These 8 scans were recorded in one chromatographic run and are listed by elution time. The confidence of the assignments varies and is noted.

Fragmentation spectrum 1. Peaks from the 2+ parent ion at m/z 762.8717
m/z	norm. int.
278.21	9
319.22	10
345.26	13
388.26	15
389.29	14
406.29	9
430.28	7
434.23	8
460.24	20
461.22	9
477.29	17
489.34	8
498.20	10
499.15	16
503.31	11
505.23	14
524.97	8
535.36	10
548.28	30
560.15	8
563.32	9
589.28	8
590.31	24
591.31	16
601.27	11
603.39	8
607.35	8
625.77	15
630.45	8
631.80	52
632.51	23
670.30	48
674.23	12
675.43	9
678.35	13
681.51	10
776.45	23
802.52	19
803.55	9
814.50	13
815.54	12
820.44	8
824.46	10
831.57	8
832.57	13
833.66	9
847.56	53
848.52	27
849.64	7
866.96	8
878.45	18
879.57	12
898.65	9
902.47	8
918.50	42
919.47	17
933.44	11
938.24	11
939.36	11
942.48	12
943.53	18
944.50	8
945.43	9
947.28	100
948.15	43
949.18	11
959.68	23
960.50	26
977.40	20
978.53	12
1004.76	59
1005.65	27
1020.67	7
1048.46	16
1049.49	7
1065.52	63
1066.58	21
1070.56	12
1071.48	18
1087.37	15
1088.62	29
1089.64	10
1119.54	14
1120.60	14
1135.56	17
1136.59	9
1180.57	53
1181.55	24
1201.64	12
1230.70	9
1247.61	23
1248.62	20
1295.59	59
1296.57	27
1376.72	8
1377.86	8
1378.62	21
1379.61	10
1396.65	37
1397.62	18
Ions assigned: y2 at 278.21, y3 at 406.29, y4 at 477.29, y5 at 548.28, y7 at 776.45, y8 at 847.56, y9 at 918.50, y10 at 1065.52, y11 at 1180.57, y12 at 1295.59, y13 at 1396.65, b3 at 345.26, b4 at 460.24, b5 at 607.35, b6 at 678.35, b8 at 878.45, b9 at 977.40, b10 at 1048.46, b11 at 1119.54, b12 at 1247.61, b13 at 1378.62, y3-18 at 388.26, b5-18 at 589.28, b5-17 at 590.31, b4 iso1 at 461.22, y8 iso1 at 848.52, b8 iso1 at 879.57, y9 iso1 at 919.47, b9 iso1 at 978.53, b10 iso1 at 1049.49, y10 iso1 at 1066.58, y11 iso1 at 1181.55, b12 iso1 at 1248.62, y12 iso1 at 1296.57, y13 iso1 at 1397.62
Likeliest peptide: KTN[Deamidated]DFAAEVAAQMK 95%
Molecular formula: C65H105N17O23S
Measured neutral mass: 1523.729 Da

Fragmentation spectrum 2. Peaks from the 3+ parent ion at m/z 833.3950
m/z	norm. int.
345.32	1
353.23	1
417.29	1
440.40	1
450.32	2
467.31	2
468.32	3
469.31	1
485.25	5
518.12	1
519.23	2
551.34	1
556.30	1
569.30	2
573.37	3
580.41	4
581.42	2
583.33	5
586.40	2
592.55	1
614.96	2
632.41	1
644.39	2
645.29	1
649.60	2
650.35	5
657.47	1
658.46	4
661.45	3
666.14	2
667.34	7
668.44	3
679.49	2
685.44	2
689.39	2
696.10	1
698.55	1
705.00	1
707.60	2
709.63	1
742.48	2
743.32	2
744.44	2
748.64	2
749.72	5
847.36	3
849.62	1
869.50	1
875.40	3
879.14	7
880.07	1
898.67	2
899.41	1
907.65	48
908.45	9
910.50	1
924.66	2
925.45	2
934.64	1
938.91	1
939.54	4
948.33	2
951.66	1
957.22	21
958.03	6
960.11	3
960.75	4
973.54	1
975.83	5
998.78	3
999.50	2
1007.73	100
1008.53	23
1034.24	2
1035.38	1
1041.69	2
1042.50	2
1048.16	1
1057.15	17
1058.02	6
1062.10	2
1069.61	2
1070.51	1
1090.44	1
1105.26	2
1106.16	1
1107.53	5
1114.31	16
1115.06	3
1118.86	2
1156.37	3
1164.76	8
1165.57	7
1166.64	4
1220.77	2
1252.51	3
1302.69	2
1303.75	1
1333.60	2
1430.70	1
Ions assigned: y5 at 580.41, y6 at 679.49, y8 at 939.54, y10^2 at 583.33, y11 at 1252.51, y14^2 at 879.14, y15^2 at 907.65, y16^2 at 957.22, y17^2 at 1007.73, y18^2 at 1057.15, y19^2 at 1114.31, y20^2 at 1164.76, b5 at 485.25, b7 at 685.44, b17^2 at 960.11, b18^2 at 1041.69, y6-18 at 661.45, b5-17 at 468.32, b12-18^2 at 658.46, b5-17 iso1 at 469.31, y5 iso1 at 581.42
Likeliest peptide: GLTNVTVGYH[Carbamidomethyl]M[Oxidation]SPEMEVYGNVK 70%
Measured neutral mass: 2497.163 Da

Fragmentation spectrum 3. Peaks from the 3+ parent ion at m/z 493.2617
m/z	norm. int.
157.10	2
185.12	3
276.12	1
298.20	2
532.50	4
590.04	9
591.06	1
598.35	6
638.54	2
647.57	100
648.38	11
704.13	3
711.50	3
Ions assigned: y9^2 at 532.50, y10^2 at 590.04, y11^2 at 647.57, y12^2 at 704.13, b2 at 185.12, y11-18^2 at 638.54
Likeliest peptide: ALDDAIASVDK[Carbamidomethyl]FR 30%
Measured neutral mass: 1476.763 Da

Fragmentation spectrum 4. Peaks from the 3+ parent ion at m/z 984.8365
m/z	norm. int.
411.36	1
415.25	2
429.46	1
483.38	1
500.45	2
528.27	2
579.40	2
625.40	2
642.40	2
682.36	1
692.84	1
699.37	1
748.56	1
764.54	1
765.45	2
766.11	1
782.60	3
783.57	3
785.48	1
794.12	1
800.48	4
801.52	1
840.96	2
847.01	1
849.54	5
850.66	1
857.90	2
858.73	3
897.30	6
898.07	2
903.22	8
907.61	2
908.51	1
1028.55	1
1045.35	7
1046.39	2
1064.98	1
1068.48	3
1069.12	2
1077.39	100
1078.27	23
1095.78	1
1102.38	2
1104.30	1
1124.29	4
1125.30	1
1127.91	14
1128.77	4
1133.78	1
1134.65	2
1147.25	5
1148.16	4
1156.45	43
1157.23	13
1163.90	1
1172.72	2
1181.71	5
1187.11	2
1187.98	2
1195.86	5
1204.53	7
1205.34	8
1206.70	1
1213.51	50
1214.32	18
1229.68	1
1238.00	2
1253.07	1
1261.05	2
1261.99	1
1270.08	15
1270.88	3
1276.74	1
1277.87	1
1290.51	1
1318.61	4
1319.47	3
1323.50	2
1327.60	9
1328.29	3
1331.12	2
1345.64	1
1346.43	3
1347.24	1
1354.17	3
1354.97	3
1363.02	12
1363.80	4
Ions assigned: y8 at 849.54, y19^2 at 1077.39, y20^2 at 1127.91, y21^2 at 1156.45, y22^2 at 1213.51, y23^2 at 1270.08, y24^2 at 1327.60, y25^2 at 1363.02, b5 at 528.27, b6 at 642.40, b8 at 800.48, y25-18^3 or y25-17^3 at 903.22, b8 iso1 at 801.52, y8 iso1 at 850.66
Likeliest peptide: VEADLNGTPIEVETTSYK[Carbamidomethyl]VGM[Oxidation]VNTLAK 65%
Measured neutral mass: 2951.488 Da

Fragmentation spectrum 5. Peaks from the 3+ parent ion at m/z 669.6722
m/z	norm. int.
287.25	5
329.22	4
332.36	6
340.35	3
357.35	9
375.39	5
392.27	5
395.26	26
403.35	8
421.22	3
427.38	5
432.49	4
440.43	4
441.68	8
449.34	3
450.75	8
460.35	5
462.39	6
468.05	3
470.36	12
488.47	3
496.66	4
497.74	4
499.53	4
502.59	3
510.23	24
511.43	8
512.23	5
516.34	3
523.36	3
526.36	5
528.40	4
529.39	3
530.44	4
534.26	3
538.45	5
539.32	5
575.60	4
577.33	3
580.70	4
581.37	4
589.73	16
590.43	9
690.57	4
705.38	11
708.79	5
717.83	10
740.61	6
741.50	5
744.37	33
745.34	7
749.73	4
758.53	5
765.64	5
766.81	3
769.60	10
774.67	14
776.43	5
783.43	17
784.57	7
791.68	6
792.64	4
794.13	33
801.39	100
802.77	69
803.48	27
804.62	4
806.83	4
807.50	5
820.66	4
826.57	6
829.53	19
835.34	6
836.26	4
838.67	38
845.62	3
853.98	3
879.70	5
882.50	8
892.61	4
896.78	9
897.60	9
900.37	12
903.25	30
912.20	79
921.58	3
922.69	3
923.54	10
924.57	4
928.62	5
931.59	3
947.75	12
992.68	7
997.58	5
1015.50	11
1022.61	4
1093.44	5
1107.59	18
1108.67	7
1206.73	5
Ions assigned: y3 at 395.26, y4 at 510.23, y6 at 744.37, y7 at 801.39, y8 at 900.37, y8^2 at 450.75, y9 at 1015.50, y12^2 at 717.83, y13^2 at 774.67, y14^2 at 802.77, y15^2 at 838.67, y16^2 at 912.20, y17^2 at 947.75, b4 at 403.35, b5 at 460.35, b7 at 758.53, b8 at 921.58, b9 at 992.68, b10 at 1107.59, b11 at 1206.73, y7-18 at 783.43, y8-18 at 882.50, y14-18^2 at 794.13, y15-18^2 at 829.53, y4 iso1 at 511.43, y6 iso1 at 745.34, y7-18 iso1 at 784.57, b10 iso1 at 1108.67
Likeliest peptide: LAFAGLK[Carbamidomethyl]YADVGSFDYGR 90%
Molecular formula: C93H135N23O27
Measured neutral mass: 2005.995 Da

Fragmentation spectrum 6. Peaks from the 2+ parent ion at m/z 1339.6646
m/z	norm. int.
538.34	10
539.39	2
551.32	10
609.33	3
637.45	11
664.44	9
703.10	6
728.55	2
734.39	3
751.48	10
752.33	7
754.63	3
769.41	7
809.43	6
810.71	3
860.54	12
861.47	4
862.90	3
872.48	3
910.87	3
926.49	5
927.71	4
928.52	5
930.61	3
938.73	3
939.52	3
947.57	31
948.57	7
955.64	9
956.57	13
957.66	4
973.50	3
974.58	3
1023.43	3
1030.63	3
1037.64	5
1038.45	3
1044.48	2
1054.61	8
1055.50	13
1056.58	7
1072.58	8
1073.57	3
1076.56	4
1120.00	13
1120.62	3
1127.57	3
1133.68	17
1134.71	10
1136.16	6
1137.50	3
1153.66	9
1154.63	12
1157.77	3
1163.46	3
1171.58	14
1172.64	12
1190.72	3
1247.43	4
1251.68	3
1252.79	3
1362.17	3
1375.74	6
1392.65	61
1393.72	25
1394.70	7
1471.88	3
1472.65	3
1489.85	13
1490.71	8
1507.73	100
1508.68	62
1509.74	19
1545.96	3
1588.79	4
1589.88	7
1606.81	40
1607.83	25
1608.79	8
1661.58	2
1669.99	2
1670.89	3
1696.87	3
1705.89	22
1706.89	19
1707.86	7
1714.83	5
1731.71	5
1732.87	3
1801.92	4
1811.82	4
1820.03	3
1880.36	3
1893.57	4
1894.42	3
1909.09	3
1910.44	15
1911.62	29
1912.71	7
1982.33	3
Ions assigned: y5 at 551.32, y6 at 664.44, y8 at 860.54, y9 at 947.57, y10 at 1076.56, y11 at 1133.68, y14 at 1392.65, y15 at 1507.73, y16 at 1606.81, y17 at 1705.89, y23^2 at 1120.00, b8 at 769.41, b10 at 973.50, b11 at 1072.58, b12 at 1171.58, b18 at 1731.71, y14-17 at 1375.74, y16-18 at 1588.79, y16-17 at 1589.88, b6-17 at 538.34, b7-17 at 637.45, b8-18 at 751.48, b9-17 at 809.43, b10-17 at 956.57, b11-18 at 1054.61, b11-17 at 1055.50, b12-18 at 1153.66, b12-17 at 1154.63, b18-17 at 1714.83, b19-17 at 1801.92, a11 at 1044.48, y19^2 or b10-18 at 955.64, b6-17 iso1 at 539.39, y8 iso1 at 861.47, y9 iso1 at 948.57, b10-17 iso1 at 957.66, b11-17 iso1 at 1056.58, b11 iso1 at 1073.57, y11 iso1 at 1134.71, b12 iso1 at 1172.64, y14 iso1 at 1393.72, y15 iso1 at 1508.68, y16 iso1 at 1607.83, y17 iso1 at 1706.89, b18 iso1 at 1732.87
Likeliest peptide: QQLAGGVDGFVVN[Deamidated]GTTGESPVLTSSEK 90%
Molecular formula: C114H184N30O44
Measured neutral mass: 2677.315 Da

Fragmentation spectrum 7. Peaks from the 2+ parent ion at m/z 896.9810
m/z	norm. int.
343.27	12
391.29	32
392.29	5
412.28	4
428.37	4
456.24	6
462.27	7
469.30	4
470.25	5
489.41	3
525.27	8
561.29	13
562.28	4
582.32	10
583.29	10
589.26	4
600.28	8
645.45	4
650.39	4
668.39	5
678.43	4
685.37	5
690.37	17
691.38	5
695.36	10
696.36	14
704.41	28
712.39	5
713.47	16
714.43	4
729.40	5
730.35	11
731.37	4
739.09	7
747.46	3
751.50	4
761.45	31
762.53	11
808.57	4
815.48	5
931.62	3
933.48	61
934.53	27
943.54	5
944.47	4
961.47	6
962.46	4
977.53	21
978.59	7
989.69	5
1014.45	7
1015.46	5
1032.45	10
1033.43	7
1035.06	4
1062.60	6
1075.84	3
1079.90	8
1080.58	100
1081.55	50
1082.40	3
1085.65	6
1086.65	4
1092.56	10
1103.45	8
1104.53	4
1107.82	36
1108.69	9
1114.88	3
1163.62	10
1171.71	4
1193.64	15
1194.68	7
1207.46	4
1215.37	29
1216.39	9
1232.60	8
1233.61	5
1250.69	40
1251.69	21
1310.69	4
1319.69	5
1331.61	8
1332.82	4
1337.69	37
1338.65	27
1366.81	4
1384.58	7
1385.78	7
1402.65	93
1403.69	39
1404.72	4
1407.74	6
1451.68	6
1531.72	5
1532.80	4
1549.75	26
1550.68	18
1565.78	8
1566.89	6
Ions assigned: y3 at 391.29, y4 at 462.27, y5 at 561.29, y6 at 690.37, y7 at 761.45, y9 at 933.48, y10 at 1080.58, y11 at 1193.64, y12 at 1250.69, y13 at 1337.69, y15 at 1565.78, b3 at 343.27, b4 at 456.24, b6 at 600.28, b7 at 713.47, b9 at 961.47, b10 at 1032.45, b11 at 1103.45, b12 at 1232.60, b13 at 1331.61, b14 at 1402.65, b15 at 1549.75, y8-17 at 815.48, y10-18 at 1062.60, y13-18 at 1319.69, b5-18 at 525.27, b6-18 at 582.32, b7-18 at 695.36, b7-17 at 696.36, b9-18 at 943.54, b10-18 at 1014.45, b11-18 at 1085.65, b14-17 at 1385.78, b15-18 at 1531.72, a7 at 685.37, y3 iso1 at 392.29, y5 iso1 at 562.28, y6 iso1 at 691.38, b7 iso1 at 714.43, y7 iso1 at 762.53, y9 iso1 at 934.53, b9 iso1 at 962.46, b10 iso1 at 1033.43, y10 iso1 at 1081.55, b11 iso1 at 1104.53, y11 iso1 at 1194.68, y12 iso1 at 1251.69, y13 iso1 at 1338.65, b14 iso1 at 1403.69, b15 iso1 at 1550.68, y15 iso1 at 1566.89
Likeliest peptide: INDLSGLFTAAEVAFPK 99%
Molecular formula: C83H129N19O25
Measured neutral mass: 1791.947 Da

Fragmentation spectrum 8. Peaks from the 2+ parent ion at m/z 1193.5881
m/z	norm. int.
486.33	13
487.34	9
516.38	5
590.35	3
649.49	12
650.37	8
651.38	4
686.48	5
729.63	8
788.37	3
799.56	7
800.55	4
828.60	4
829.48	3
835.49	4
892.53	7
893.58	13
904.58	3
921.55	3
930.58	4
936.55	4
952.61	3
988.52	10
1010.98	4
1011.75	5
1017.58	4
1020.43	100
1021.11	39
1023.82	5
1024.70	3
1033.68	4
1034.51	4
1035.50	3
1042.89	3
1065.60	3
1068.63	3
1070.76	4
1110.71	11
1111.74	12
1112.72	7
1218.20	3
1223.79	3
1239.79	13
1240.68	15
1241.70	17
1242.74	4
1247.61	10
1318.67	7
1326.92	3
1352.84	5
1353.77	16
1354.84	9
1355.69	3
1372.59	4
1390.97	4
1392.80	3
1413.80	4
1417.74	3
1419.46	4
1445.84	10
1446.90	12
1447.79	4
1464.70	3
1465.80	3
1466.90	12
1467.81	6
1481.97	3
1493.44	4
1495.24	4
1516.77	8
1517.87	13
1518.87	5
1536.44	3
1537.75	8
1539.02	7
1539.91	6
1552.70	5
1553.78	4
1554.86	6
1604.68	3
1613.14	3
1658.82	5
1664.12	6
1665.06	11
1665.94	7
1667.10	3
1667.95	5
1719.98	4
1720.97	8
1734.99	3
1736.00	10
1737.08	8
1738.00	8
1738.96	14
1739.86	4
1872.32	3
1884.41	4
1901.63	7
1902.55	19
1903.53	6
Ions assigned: y4 at 486.33, y7 at 835.49, y9 at 1023.82, y10 at 1110.71, y11 at 1239.79, y12 at 1352.84, b10 at 1033.68, b6 or y5 at 649.49, y9 iso1 at 1024.70
Likeliest peptide: SFLPGM[Oxidation]AEALIESMGSVYPELK selected as M+1 55% or SFLPGMAEALIESM[Oxidation]GSVYPELK selected as M+1 20%
Measured neutral mass: 2385.162 Da (M+1 peak)

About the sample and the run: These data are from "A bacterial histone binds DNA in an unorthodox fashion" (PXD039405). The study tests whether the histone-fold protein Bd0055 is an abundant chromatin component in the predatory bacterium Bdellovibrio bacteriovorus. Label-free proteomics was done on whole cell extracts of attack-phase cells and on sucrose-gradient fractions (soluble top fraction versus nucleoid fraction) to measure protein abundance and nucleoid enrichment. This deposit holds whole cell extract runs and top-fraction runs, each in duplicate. Sample details: organism: Bdellovibrio bacteriovorus; material: cells; extract: sucrose gradient top fraction (soluble cytosolic proteins); method: LTQ Orbitrap Velos, CID, 120 min stepped gradient. The peptides come from proteins digested with trypsin. The spectra were recorded with CID fragmentation. Fragment masses are of low resolution, good to about 0.5 m/z.